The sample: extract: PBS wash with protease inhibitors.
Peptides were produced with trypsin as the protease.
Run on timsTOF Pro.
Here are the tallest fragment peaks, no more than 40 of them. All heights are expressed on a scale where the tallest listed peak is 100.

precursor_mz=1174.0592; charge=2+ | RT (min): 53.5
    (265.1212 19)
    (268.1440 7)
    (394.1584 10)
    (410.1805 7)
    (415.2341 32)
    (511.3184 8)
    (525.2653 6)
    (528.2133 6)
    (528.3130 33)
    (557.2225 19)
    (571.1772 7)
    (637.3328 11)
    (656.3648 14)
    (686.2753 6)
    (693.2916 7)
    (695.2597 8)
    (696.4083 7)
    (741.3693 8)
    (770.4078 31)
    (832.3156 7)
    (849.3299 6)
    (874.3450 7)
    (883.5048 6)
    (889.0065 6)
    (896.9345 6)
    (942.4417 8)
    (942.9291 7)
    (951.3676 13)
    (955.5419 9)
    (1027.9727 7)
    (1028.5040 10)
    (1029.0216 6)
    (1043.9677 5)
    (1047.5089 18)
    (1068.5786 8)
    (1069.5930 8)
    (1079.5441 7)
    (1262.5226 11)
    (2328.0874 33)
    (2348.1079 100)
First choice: YEYTYETESLNALNGAINGPK
Chance of being right: 90%
Competing matches: nothing close
Modified residues: none | Monoisotopic mass: 2346.1016 Da | Error: +1.0 ppm | Matched intensity: 35% | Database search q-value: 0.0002 | Measured neutral mass: 2346.104 Da | Residues the ladder does not order: Y1-T4, Y5-E6, T7-L10, N11-A12, G15-A16, N18-K21
Fragment annotation:
265.1212	a2
394.1584	int EYT
415.2341	y4
528.3130	y5
557.2225	b4
656.3648	y7
741.3693	y15-17^2+
770.4078	y8
849.3299	b6
883.5048	y9
1068.5786	y11